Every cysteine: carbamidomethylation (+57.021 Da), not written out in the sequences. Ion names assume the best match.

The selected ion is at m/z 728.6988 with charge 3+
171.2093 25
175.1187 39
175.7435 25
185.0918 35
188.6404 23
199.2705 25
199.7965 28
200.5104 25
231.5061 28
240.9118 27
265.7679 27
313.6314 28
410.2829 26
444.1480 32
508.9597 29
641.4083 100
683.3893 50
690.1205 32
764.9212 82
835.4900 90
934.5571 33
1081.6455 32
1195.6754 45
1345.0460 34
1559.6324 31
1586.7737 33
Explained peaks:
175.1187: y1+ +R
641.4083: y5+
835.4900: y7+ +GH
934.5571: y8+ +V
1195.6754: y10+ +NF
683.3893: y12++ +GI
764.9212: y13++ +Y
Leading candidate: ETYDFYGINFVGHPQLKR
Chance of being right: 0.90
Modifications: none; Elemental formula: C102H146N26O28; Precursor mass error: -2.5 ppm; Backbone bonds with an ion: 7 of 17; From protein: NADH-quinone oxidoreductase subunit C (nuoC, A5FKI8); Location: 118-135; Protein's organism: Flavobacterium johnsoniae; Neutral mass: 2183.075 Da; Residues whose order the peaks leave open: E1-F5, G7-I8, N9-F10, G12-H13, P14-K17

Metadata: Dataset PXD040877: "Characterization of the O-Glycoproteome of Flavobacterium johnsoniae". Sample: Flavobacterium johnsoniae UW101. Sample details: strain: UW101; extract: SDS-PAGE gel bands, trypsin digest. Proteins were subjected to digestion with trypsin. Tandem mass spectra were obtained on Orbitrap Fusion Lumos.